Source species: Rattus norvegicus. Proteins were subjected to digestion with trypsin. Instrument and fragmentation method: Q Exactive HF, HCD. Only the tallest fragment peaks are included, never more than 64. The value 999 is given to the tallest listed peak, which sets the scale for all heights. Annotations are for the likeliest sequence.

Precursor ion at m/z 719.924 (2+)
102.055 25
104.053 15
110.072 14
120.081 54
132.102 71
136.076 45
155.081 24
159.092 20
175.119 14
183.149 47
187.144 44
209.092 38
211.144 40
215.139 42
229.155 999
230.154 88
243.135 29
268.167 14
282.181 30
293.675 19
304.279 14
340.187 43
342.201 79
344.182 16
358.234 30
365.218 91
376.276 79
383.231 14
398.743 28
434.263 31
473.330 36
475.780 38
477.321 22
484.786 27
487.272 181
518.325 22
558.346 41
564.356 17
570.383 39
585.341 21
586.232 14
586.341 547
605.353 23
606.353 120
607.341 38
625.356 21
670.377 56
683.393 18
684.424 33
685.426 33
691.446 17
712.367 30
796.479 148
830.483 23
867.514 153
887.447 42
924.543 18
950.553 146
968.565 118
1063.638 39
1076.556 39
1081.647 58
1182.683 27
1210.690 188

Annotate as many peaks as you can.
102.055 = imm(E); 132.102 = y1; 187.144 = int. TL-CO; 211.144 = y2-H2O; 215.139 = int. TL; 229.155 = y2; 243.135 = int. LE; 282.181 = int. PLA; 340.187 = y3-H2O; 344.182 = int. TLE; 383.231 = int. PLAT; 487.272 = b2; 558.346 = a3; 586.341 = b3; 625.356 = y6-H2O; 683.393 = b4; 796.479 = b5; 867.514 = b6; 950.553 = b7-H2O; 968.565 = b7; 1063.638 = b8-H2O; 1081.647 = b8; 1210.690 = b9

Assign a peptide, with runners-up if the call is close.
(tmt)-QEVPLATLEPL
Estimated probability: 99%

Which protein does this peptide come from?
Neuroserpin (Serpini1, Q9JLD2), residues 260 to 270.

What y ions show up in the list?
y1 and y2.

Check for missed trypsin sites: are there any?
The peptide contains none.

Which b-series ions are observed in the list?
b2, b3, b4, b5, b6, b7, b8 and b9.